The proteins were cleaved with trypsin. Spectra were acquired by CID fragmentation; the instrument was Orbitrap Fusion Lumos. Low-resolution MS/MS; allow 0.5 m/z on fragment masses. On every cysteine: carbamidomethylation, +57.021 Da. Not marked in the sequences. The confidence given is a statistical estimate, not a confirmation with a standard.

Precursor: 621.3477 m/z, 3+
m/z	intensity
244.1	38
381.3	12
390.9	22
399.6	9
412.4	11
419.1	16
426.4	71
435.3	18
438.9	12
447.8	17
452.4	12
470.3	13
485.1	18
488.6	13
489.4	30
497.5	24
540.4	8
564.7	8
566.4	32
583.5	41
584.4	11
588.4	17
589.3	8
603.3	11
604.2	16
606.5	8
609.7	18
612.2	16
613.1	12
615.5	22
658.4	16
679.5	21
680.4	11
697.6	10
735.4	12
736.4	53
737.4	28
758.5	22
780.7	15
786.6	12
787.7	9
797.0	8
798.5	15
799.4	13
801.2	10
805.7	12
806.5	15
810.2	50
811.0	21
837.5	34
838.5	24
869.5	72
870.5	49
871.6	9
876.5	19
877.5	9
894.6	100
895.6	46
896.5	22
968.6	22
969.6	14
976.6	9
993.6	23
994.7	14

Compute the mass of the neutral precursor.
1861.021 Da [(m/z − 1.00728) × 3].

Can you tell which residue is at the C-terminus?
K = lysine.

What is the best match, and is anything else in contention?
RELAIGGTAVGTGLNAHPK
Certainty: 99%

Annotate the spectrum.
894.6 is y9, 869.5 is b9, 426.4 is b9-H2O(2+), 736.4 is y7, 810.2 is b17(2+), 870.5 is b9 iso1, 895.6 is y9 iso1, 583.5 is y12(2+) or b5, 244.1 is y2, 837.5 is y8, 566.4 is y5, 737.4 is y7 iso1, 497.5 is y10(2+), 993.6 is y10, 615.5 is parent-H2O(3+), 968.6 is b10, 679.5 is y6, 435.3 is b9(2+) or y4-NH3, 485.1 is b10(2+), 447.8 is y9(2+), 612.2 is y13(2+), 798.5 is b8, 994.7 is y10 iso1, 969.6 is b10 iso1, 470.3 is b4, 381.3 is y3, 452.4 is y4, 976.6 is y10-NH3

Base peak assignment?
Ion: y9. m/z: 894.6. Corresponds to the last 9 residues (GTGLNAHPK), charge 1+.